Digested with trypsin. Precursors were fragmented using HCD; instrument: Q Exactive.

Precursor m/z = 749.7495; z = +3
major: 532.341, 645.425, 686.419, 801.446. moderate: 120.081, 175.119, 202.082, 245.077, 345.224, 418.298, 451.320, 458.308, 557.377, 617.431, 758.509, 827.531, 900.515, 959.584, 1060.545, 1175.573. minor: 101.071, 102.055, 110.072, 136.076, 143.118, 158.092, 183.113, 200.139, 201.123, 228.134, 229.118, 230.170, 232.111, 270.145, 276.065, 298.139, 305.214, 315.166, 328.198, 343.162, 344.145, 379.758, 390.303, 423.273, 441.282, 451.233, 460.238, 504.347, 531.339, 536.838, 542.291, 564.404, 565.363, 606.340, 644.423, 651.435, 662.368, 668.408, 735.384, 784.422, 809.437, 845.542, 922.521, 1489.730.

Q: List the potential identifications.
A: (+304.21)-LNIISNLDC(+57.02)VN(+0.98)EVIGIR - 0.99

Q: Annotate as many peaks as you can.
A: E immonium 102.055 | y1-NH3 158.092 | y1 175.119 | int(IS-H2O) 183.113 | int(NI-CO) 200.139 | int(IS) 201.123 | int(SN) 202.082 | int(NI) 228.134 | int(LD) 229.118 | int(N(+0.98)E) 245.077 | int(DC(+57.02)) 276.065 | whole tag 305.214 | int(ISN) 315.166 | y3-NH3 328.198 | int(NLD) 343.162 | int(VN(+0.98)E) 344.145 | y3 345.224 | a1 390.303 | b1 418.298 | y4-NH3 441.282 | y4 458.308 | a2 504.347 | b2 532.341 | y5 557.377 | a3 617.431 | b3 645.425 | y6-H2O 668.408 | y6 686.419 | b4 758.509 | y7-NH3 784.422 | y7 801.446 | b5-H2O 827.531 | b5 845.542 | y8 900.515 | b6 959.584 | y9 1060.545 | y10 1175.573 | y13 1489.730